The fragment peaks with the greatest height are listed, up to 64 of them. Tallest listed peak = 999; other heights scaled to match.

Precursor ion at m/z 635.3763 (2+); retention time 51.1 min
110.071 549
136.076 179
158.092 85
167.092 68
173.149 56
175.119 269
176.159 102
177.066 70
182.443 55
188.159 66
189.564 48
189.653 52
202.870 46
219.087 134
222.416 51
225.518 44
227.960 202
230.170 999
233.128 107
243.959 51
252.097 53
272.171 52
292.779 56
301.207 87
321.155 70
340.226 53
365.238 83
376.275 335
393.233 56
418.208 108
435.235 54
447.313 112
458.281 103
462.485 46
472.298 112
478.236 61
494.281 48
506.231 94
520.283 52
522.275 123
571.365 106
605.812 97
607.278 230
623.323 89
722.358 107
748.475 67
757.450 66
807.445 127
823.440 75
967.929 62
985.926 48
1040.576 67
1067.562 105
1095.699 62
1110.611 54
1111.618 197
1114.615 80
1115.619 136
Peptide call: (tmt)-YETLSAK(tmt)
Estimated probability: 95%
Alternative assignments: -
Mods: a TMT 6/10/11-plex tag on the N-terminus and a TMT 6/10/11-plex tag on K7; Molecular formula: C52[13C]8H98N10[15N]2O17; Mass error: -0.1 ppm; Intensity explained: 32%; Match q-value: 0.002; Protein: Serendipity locus protein delta (Sry-delta, P07664); Protein's organism: Drosophila melanogaster; Residues the ladder does not order: L4-S5
Marked peaks: 376.275 -> y1+ | 447.313 -> y2+ | 748.475 -> y5+ | 393.233 -> b1+ | 522.275 -> b2+ | 623.323 -> b3+ | 823.440 -> b5+ | 365.238 -> a1+ | 494.281 -> a2+ | 136.076 -> immonium Y | 230.170 -> tag ion

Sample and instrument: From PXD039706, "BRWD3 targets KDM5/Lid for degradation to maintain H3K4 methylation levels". Sample source (organism): Drosophila melanogaster. Conditions of this sample: material: embryos; time: 18-24 h after egg laying; extract: anti-HA immunoprecipitation; mixed conditions: BRWD3-HA IP and Oregon-R control IP, 3 replicates each. Digestion enzyme: trypsin. Instrument used: Orbitrap Fusion. Fragmentation used: HCD.